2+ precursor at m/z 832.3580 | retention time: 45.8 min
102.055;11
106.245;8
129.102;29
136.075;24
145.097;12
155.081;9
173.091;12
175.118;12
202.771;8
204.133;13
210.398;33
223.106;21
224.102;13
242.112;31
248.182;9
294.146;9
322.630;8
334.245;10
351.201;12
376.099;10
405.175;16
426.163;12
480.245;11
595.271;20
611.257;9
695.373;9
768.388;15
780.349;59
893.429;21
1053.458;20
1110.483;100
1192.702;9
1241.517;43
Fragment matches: 204.13 y2, 351.20 y3, 480.25 y4, 595.27 y5, 780.35 y7, 893.43 y8, 1053.46 y9, 1110.48 y10, 1241.52 y11, 173.09 b2, 129.10 y1-H2O, 155.08 b2-H2O, 242.11 b3-H2O, 405.18 b4-H2O, 145.10 a2, 102.06 immonium E, 136.08 immonium Y
Match: ATSYMGC[+57.0215]IGQDEFGK
Assignment confidence: 0.99
Competing matches: none in contention
PTMs: carbamidomethylation on C7
Formula: C70H106N18O25S2
Theoretical neutral mass: 1662.7018 Da
Mass error: -0.2 ppm
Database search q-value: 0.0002
Protein match: Adenosine kinase (LOC116298541, A0A6P8IBL1)
Observed mass: 1662.701 Da

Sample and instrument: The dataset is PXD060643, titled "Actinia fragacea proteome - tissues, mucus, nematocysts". Organism(s): Actinia fragacea. Enzyme: trypsin. Source instrument: Q Exactive HF.